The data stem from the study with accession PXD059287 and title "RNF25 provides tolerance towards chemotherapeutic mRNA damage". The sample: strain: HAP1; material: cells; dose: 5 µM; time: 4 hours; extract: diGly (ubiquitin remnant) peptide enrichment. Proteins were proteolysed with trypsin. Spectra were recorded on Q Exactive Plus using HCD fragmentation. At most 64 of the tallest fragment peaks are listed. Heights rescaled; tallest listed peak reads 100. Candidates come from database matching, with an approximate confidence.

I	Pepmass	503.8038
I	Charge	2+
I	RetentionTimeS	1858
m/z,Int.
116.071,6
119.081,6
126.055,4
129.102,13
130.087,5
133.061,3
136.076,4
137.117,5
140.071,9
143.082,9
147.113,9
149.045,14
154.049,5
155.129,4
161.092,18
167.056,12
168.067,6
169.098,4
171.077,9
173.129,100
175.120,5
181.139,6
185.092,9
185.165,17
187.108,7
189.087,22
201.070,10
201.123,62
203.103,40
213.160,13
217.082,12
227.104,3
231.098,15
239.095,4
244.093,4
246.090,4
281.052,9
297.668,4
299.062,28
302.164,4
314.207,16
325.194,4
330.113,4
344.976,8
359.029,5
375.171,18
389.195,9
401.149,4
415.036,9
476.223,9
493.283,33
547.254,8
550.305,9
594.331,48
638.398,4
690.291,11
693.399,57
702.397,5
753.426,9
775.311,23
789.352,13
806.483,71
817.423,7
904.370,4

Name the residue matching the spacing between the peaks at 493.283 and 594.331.
The distance between the peaks is 101.048, which fits the residue mass of threonine (T), 101.048.

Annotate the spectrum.
181.14 -> y1+ +R[Label:13C(6)], 493.28 -> y4+ +PSQ, 594.33 -> y5+ +T, 297.67 -> y5++, 693.40 -> y6+ +V, 806.48 -> y7+ +I, 201.12 -> b2+ +TV, 314.21 -> b3+ +I, 173.13 -> a2+, 185.09 -> int PS, 185.17 -> int VI-CO, 213.16 -> int VI

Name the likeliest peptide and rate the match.
TVIVTPSQR[Label:13C(6)] - confident, 99%

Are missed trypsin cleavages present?
Missed sites: 0.

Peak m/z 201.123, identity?
The ion at m/z 201.123 is b2+, corresponding to the first 2 residues (TV), charge 1+.

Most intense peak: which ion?
m/z 173.129 corresponds to a2+, i.e. the first 2 residues (TV), charge 1+, minus CO.

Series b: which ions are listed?
b2 and b3.